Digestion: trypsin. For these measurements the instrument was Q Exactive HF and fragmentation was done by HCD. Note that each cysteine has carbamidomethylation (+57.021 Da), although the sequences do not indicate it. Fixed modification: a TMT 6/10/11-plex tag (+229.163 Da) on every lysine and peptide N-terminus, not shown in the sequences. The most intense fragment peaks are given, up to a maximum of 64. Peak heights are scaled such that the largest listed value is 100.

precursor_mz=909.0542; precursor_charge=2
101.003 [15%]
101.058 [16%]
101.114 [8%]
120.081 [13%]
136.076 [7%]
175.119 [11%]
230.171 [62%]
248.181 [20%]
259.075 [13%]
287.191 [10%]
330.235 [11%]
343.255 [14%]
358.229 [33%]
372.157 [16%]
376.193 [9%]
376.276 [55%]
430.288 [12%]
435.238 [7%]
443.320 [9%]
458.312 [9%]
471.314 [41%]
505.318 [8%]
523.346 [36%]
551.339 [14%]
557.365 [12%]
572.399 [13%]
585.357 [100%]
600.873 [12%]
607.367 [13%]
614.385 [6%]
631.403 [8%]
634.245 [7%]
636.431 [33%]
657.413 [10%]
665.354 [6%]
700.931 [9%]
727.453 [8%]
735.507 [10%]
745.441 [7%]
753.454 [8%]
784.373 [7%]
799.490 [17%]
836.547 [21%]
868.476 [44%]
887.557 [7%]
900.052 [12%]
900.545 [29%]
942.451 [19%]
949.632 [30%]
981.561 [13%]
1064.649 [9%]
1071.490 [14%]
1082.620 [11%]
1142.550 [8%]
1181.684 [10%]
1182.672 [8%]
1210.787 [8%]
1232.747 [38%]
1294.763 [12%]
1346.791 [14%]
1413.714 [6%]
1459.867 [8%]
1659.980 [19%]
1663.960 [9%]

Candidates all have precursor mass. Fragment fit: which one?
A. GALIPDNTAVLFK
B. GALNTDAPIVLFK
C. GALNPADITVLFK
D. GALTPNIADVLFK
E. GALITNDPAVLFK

Final answer: C, GALNPADITVLFK. b and y ions matched in the spectrum: 12 for A, 14 for B, 20 for C, 12 for D and 13 for E.

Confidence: very high, 99%
Identified fragments:
- Imm-F, 120.081
- whole tag, 230.171
- b1, 287.191
- a2, 330.235
- b2, 358.229
- y1, 376.276
- a3, 443.320
- b3, 471.314
- y2, 523.346
- a4, 557.365
- b4, 585.357
- y3, 636.431
- y4, 735.507
- b6, 753.454
- y5, 836.547
- b7, 868.476
- parent-H2O++, 900.052
- parent-NH3++, 900.545
- y6, 949.632
- b8, 981.561
- y7, 1064.649
- b9, 1082.620
- b10, 1181.684
- y9, 1232.747
- b11, 1294.763
- y10, 1346.791
- y11, 1459.867